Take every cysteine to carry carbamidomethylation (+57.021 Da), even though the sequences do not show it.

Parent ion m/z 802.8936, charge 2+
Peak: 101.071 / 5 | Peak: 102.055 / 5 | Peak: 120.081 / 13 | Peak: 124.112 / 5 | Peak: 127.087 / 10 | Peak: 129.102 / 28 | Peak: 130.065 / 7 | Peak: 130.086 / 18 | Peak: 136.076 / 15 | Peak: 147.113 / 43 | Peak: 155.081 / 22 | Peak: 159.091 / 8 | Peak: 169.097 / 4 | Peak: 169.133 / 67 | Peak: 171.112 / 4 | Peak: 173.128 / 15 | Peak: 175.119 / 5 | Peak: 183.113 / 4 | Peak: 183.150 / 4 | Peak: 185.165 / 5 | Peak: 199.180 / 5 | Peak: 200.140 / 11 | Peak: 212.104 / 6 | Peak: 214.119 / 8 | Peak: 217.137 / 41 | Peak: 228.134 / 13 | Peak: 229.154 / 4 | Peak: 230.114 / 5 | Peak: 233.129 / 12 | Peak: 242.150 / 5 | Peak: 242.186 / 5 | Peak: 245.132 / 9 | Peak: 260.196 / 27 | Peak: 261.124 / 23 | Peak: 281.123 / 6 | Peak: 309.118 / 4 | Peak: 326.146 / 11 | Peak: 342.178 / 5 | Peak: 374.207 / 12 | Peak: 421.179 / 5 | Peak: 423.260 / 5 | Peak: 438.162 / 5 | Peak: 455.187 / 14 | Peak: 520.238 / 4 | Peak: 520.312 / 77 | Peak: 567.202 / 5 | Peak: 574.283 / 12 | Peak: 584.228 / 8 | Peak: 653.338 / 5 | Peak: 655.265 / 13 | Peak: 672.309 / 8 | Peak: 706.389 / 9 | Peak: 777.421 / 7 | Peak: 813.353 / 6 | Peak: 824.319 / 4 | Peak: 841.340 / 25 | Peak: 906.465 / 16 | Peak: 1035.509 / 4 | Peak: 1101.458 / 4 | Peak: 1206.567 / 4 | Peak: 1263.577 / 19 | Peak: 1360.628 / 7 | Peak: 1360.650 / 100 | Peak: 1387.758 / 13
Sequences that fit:
1. LMPGGNEEAWPYIK (99%)
PTMs: none
Elemental formula: C74H109N17O21S
Error: +1.4 ppm
Share of listed intensity explained: 65%
Cleavages seen: 11 of 13
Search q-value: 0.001
Termini: one end was not made by the enzyme
Matched peaks:
Peak: 101.071 / 5 "?" | Peak: 102.055 / 5 "E immonium" | Peak: 120.081 / 13 "?" | Peak: 124.112 / 5 "?" | Peak: 127.087 / 10 "internal-PG-CO" | Peak: 129.102 / 28 "y1-H2O" | Peak: 130.065 / 7 "?" | Peak: 130.086 / 18 "y1-NH3" | Peak: 136.076 / 15 "Y immonium" | Peak: 147.113 / 43 "y1" | Peak: 155.081 / 22 "internal-PG" | Peak: 159.091 / 8 "W immonium" | Peak: 169.097 / 4 "?" | Peak: 169.133 / 67 "?" | Peak: 171.112 / 4 "?" | Peak: 173.128 / 15 "?" | Peak: 175.119 / 5 "?" | Peak: 183.113 / 4 "?" | Peak: 183.150 / 4 "?" | Peak: 185.165 / 5 "?" | Peak: 199.180 / 5 "?" | Peak: 200.140 / 11 "?" | Peak: 212.104 / 6 "internal-PGG" | Peak: 214.119 / 8 "?" | Peak: 217.137 / 41 "a2" | Peak: 228.134 / 13 "?" | Peak: 229.154 / 4 "?" | Peak: 230.114 / 5 "?" | Peak: 233.129 / 12 "internal-PY-CO" | Peak: 242.150 / 5 "?" | Peak: 242.186 / 5 "y2-H2O" | Peak: 245.132 / 9 "b2" | Peak: 260.196 / 27 "y2" | Peak: 261.124 / 23 "internal-PY" | Peak: 281.123 / 6 "?" | Peak: 309.118 / 4 "?" | Peak: 326.146 / 11 "internal-PGGN" | Peak: 342.178 / 5 "b3" | Peak: 374.207 / 12 "internal-PYI" | Peak: 421.179 / 5 "?" | Peak: 423.260 / 5 "y3" | Peak: 438.162 / 5 "?" | Peak: 455.187 / 14 "internal-PGGNE" | Peak: 520.238 / 4 "?" | Peak: 520.312 / 77 "y4" | Peak: 567.202 / 5 "?" | Peak: 574.283 / 12 "?" | Peak: 584.228 / 8 "internal-PGGNEE" | Peak: 653.338 / 5 "?" | Peak: 655.265 / 13 "?" | Peak: 672.309 / 8 "y12-NH3++" | Peak: 706.389 / 9 "y5" | Peak: 777.421 / 7 "y6" | Peak: 813.353 / 6 "?" | Peak: 824.319 / 4 "?" | Peak: 841.340 / 25 "?" | Peak: 906.465 / 16 "y7" | Peak: 1035.509 / 4 "y8" | Peak: 1101.458 / 4 "?" | Peak: 1206.567 / 4 "y10" | Peak: 1263.577 / 19 "y11" | Peak: 1360.628 / 7 "?" | Peak: 1360.650 / 100 "y12" | Peak: 1387.758 / 13 "?"

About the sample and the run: This one is from Saccharomycopsis capsularis. Sample details: strain: NRRL Y-17639; genotype: wild type; material: cells; medium: YPD agar; time: vegetative growth, 3 days. Proteins were subjected to digestion with trypsin. Measurements were performed with Q Exactive as the instrument. Processing: isotope clusters collapsed and converted to charge 1; other peaks left as measured.